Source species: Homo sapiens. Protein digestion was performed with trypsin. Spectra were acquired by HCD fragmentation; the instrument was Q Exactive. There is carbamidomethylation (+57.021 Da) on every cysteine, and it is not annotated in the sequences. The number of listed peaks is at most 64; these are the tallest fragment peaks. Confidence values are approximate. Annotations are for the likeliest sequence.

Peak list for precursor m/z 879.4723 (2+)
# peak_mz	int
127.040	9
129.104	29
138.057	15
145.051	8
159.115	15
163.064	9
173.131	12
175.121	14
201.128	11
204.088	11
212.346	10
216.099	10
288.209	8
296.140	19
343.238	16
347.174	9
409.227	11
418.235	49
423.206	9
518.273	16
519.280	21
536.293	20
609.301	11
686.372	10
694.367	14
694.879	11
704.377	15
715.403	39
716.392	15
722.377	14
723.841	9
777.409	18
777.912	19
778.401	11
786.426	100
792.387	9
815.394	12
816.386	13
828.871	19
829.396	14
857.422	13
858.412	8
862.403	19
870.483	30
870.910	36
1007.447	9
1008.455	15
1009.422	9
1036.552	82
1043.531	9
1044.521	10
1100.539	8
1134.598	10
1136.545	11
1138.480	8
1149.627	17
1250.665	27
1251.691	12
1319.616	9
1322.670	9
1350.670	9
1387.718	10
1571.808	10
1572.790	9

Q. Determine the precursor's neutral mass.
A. From (m/z − 1.00728) × 2 we get 1756.930 Da.

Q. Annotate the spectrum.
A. y4 (418.235), y5 (519.280), y7 (715.403), y10 (1036.552), y11 (1149.627), y12 (1250.665), y13 (1387.718), y13^2+ (694.367), y15 (1571.808), y15^2+ (786.426), b6 (609.301), b7 (722.377), b10 (1043.531), y1-H2O (129.104), y15-H2O^2+ (777.409), y15-NH3^2+ (777.912), b7-H2O (704.377), b13-H2O (1322.670), a2 (159.115), int(PSHPV) (518.273)

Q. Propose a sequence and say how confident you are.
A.
1. SVPSHTLPSHPVTPSSK (confidence 0.99)

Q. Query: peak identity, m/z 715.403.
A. Identity of m/z 715.403: y7 - the last 7 residues (PVTPSSK), charge 1+.

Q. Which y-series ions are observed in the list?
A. y4, y5, y7, y10, y11, y12, y13 and y15.

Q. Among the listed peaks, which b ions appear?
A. b6, b7 and b10.

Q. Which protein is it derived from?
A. Rho guanine nucleotide exchange factor 7 (ARHGEF7, Q14155), residues 591 to 607.